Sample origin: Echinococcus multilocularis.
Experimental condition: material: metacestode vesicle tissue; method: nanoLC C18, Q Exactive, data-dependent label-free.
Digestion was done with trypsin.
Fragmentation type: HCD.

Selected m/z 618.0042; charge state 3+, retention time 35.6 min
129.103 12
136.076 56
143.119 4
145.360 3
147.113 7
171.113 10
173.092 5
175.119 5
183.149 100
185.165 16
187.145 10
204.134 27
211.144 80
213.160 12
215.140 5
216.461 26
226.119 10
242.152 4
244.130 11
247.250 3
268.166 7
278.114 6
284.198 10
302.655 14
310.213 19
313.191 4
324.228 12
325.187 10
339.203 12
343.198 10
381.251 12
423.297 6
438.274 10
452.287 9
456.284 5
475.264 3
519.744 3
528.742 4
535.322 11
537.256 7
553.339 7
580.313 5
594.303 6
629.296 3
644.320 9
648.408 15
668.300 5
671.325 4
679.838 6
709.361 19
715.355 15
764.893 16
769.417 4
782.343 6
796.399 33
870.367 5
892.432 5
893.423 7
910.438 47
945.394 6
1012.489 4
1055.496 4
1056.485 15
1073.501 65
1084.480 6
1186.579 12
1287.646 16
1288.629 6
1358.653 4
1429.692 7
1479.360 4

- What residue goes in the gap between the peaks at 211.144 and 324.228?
  They sit 113.084 apart, and that matches leucine or isoleucine (L/I) (residue mass 113.084).

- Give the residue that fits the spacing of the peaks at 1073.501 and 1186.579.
  A difference of 113.078 is observed; it matches leucine or isoleucine (L/I), residue mass 113.084.

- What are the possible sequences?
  {"LPIVAATIYNSSFRDGK": "99%"}

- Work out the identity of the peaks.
  147.113 -> y1; 204.134 -> y2; 475.264 -> y4; 709.361 -> y6; 796.399 -> y7; 910.438 -> y8; 1073.501 -> y9; 537.256 -> y9 2+; 1186.579 -> y10; 1287.646 -> y11; 644.320 -> y11 2+; 1358.653 -> y12; 679.838 -> y12 2+; 1429.692 -> y13; 715.355 -> y13 2+; 764.893 -> y14 2+; 580.313 -> y16 3+; 211.144 -> b2; 324.228 -> b3; 423.297 -> b4; 129.103 -> y1-H2O; 892.432 -> y8-H2O; 893.423 -> y8-NH3; 1055.496 -> y9-H2O; 1056.485 -> y9-NH3; 528.742 -> y9-NH3 2+; 671.325 -> y12-NH3 2+; 648.408 -> b7-H2O; 183.149 -> a2; 143.119 -> int. VA-CO; 171.113 -> int. VA; 173.092 -> int. AT; 185.165 -> int. IV-CO; 187.145 -> int. TI-CO; 213.160 -> int. IV; 215.140 -> int. TI; 226.119 -> int. AAT-H2O; 242.152 -> int. VAA; 244.130 -> int. AAT; 278.114 -> int. YN; 284.198 -> int. IVA; 310.213 -> int. PIV; 343.198 -> int. VAAT; 381.251 -> int. PIVA; 452.287 -> int. PIVAA; 136.076 -> Imm-Y